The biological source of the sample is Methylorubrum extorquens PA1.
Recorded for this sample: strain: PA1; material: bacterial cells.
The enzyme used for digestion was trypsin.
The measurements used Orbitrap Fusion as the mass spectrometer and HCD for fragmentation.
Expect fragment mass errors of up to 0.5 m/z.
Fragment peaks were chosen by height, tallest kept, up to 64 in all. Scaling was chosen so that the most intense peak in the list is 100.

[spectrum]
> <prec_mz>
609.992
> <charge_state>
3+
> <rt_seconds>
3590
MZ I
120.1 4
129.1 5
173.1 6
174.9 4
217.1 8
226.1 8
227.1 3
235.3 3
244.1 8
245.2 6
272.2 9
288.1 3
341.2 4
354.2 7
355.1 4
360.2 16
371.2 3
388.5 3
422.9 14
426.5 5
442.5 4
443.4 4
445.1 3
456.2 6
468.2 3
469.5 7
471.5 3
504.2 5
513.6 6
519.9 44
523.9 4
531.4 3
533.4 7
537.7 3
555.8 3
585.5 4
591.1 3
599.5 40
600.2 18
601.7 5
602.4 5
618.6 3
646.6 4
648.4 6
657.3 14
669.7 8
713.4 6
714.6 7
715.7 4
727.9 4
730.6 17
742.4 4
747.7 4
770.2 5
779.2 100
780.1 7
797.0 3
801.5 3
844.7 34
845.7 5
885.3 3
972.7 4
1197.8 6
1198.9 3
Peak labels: 533.4: y5 | 646.6: y6 +I | 844.7: y8 +PT | 422.9: y8 2+ | 972.7: y9 +K | 1197.8: y11 +PQ | 599.5: y11 2+ | 657.3: y12 2+ +D | 730.6: y13 2+ +F | 779.2: y14 2+ +P | 519.9: y14 3+ | 173.1: b2 +N[Deamidated]G | 272.2: b3 +V | 742.4: b14 2+ | 244.1: a3 | 341.2: a4 | 120.1: imm. F | 845.7: y8 isotope | 1198.9: y11 isotope
Assignment: N[Deamidated]GVPFDPQKPTITSGIR [0.98]
Molecular formula: C81H130N22O26; Monoisotopic mass: 1826.9527 Da; Share of listed intensity explained: 59%; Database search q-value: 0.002; From protein: Serine hydroxymethyltransferase (glyA, A9VYW6); Location: 358-374; Measured neutral mass: 1826.954 Da; Order not shown by the fragments: N1-G2, P7-Q8, P10-T11, T13-S14, G15-R17